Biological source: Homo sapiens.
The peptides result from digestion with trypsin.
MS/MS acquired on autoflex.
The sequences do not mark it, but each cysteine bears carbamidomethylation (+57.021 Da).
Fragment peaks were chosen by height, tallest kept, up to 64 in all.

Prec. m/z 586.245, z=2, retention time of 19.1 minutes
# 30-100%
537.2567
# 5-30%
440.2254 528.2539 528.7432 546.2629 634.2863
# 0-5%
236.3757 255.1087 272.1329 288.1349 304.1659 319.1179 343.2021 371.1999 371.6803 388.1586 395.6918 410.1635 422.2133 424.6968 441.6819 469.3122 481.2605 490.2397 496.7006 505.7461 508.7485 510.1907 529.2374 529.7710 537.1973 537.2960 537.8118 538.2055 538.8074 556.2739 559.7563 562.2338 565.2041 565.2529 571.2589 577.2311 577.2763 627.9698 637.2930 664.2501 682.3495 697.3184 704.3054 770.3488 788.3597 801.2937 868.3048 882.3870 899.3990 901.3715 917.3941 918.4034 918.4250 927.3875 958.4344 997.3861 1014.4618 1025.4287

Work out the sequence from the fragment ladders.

Precursor neutral mass is 1170.475 Da (m/z 586.245, charge state 2+).

We read the y series from the C-terminus, starting from water plus a proton (19.018):
y2 304.1659: +285.1481 = a gap (could be E + R, or V + W, in either order)
y3 490.2397: +186.0738 = W
y4 577.2763: +87.0366 = S
y5 634.2863: +57.0100 = G
y6 801.2937: +167.0074 = S(+79.97)
Last y ion to whole peptide (MH+): 370.19 = an open gap

b fragments, read from the N-terminus, starting with one proton (1.007):
b2 272.1329: +271.1256 = a gap (could be D + R, in either order)
b3 371.1999: +99.0670 = V
b4 538.2055: +167.0056 = S(+79.97)
b? 997.3861: +459.1806 = an open gap
Last b ion to MH+ minus water: 156.09 = R

Between the cleavages of b 997.3861 and y 304.1659, by the precursor mass: 129.06 = E

Reading, N- to C-terminus: [271.1256 Da]VS(+79.97)GSWER (unresolved stretches are given as masses).

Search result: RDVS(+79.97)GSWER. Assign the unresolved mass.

271.1256 Da is RD, whose residues add up to 271.128.
Its calculated mass is 1170.482 Da, and the precursor gives 1170.475.

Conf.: firm
Peak annotations:
b2-NH3: 255.11
b2: 272.13
y2: 304.17
a3: 343.20
b3: 371.20
b4-H3PO4: 440.23
y7-H2O 2+: 441.68
y3: 490.24
prec-H3PO4 2+: 537.26
b4: 538.21
y4: 577.28
y5: 634.29
b6-H2O: 664.25
b7-H3PO4: 770.35
y6: 801.29
b8-H3PO4: 899.40
y8-H3PO4: 917.39
b8: 997.39